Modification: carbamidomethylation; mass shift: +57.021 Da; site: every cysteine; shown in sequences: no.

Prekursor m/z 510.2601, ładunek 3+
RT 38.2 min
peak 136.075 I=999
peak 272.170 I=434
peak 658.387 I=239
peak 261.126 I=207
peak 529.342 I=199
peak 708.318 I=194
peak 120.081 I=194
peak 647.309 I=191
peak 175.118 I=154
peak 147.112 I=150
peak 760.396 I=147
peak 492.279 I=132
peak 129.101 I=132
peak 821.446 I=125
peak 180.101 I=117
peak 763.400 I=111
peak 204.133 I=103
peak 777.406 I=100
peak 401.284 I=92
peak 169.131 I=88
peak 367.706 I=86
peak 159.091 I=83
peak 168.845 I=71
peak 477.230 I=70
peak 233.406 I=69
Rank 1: KSEEAYYEQLLR
Conf.: 0.90
Modifications: none | Formula: C68H105N17O23 | Precursor error: +1.0 ppm | Share of listed intensity explained: 45% | Backbone bonds with an ion: 5 of 11 | Protein's organism: Caenorhabditis elegans | Stretches of unproven order: K1-Y6
Annotation:
* 136.075 = Y immonium
* 658.387 = y5
* 529.342 = y4
* 708.318 = b6
* 175.118 = y1
* 821.446 = y6
* 401.284 = y3

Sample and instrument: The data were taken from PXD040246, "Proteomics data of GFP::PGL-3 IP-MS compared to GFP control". Sample from Caenorhabditis elegans. Sample details: material: embryos; treatment: heat stress (26 °C); extract: GFP-Trap immunoprecipitation. Peptides were generated by digestion with trypsin. For these measurements the instrument was Orbitrap Exploris 480 and fragmentation was done by HCD.